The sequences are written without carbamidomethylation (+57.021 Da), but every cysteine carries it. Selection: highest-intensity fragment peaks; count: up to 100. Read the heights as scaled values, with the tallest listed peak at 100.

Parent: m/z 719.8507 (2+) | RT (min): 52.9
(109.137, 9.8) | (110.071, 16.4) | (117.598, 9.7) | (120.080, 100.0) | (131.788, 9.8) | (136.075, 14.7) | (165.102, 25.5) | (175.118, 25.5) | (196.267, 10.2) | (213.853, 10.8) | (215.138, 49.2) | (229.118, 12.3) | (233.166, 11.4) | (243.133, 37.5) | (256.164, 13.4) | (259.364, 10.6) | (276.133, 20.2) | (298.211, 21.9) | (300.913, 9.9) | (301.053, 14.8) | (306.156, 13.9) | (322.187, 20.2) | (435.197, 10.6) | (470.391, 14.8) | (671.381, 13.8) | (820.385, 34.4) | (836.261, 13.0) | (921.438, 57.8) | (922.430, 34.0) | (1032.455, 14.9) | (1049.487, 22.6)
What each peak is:
y1 175.118
y2 306.156
y3 435.197
y7 820.385
y8 921.438
y9 1049.487
b2 243.133
y9-NH3 1032.455
a2 215.138
int FQ 276.133
Imm-F 120.080
Matches:
- ELFQTGTVQEMR, probability 99%
Monoisotopic mass: 1437.6922 Da | Precursor mass error: -3.7 ppm | Backbone bonds with an ion: 7 of 11 | Protein: Uncharacterized protein (NITMOv2_2529, A0A0K2GEC7) | Location: 44-55 | Taxon: Nitrospira moscoviensis

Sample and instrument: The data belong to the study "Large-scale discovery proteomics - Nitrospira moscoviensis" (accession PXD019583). The sample was sourced from Nitrospira moscoviensis. Recorded for this sample: run type: fraction series; strain: M-1; genome: NZ_CP011801.1; material: cells; medium: NOB mineral salts medium with nitrite; setting: membrane bioreactor, steady state; extract: soluble protein fraction, high pH reversed-phase fractionated; fraction: high pH fraction 8. The protease used was trypsin. Spectra were acquired on Q Exactive.